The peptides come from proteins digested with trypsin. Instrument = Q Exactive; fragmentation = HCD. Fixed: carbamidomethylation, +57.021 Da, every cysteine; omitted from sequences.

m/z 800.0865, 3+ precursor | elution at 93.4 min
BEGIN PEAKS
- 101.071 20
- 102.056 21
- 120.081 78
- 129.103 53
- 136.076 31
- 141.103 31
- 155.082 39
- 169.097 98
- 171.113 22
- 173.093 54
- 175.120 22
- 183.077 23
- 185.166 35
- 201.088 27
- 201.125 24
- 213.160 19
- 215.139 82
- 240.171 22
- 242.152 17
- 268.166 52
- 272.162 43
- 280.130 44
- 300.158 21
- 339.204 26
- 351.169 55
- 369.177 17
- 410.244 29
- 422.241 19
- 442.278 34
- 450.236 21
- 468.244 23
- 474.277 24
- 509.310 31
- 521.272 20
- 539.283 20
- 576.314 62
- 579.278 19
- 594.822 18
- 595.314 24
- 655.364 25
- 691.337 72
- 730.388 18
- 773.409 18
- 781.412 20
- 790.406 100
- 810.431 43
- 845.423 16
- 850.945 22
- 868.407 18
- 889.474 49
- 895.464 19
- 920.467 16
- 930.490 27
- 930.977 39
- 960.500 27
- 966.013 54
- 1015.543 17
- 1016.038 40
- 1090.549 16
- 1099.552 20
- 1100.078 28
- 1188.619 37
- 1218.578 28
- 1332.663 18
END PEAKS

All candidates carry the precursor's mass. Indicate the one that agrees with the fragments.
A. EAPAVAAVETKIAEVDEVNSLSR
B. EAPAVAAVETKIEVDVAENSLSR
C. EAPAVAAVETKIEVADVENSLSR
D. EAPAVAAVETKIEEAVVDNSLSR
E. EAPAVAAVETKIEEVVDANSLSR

Best fit: D

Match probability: 99%
Annotated peaks: 175.120 -> y_1; 576.314 -> y_5; 691.337 -> y_6; 790.406 -> y_7; 889.474 -> y_8; 960.500 -> y_9; 1218.578 -> y_11; 730.388 -> y_13++; 845.423 -> y_15++; 930.490 -> y_17++; 966.013 -> y_18++; 1015.543 -> y_19++; 201.088 -> b_2; 369.177 -> b_4; 468.244 -> b_5; 539.283 -> b_6; 655.364 -> b_13++; 183.077 -> b_2-H2O; 280.130 -> b_3-H2O; 351.169 -> b_4-H2O; 450.236 -> b_5-H2O; 521.272 -> b_6-H2O; 102.056 -> a_1; 173.093 -> a_2; 242.152 -> int(AVA); 268.166 -> int(PAV); 300.158 -> int(AVE); 339.204 -> int(APAV); 509.310 -> int(PAVAAV); 1016.038 -> y_19++ isotope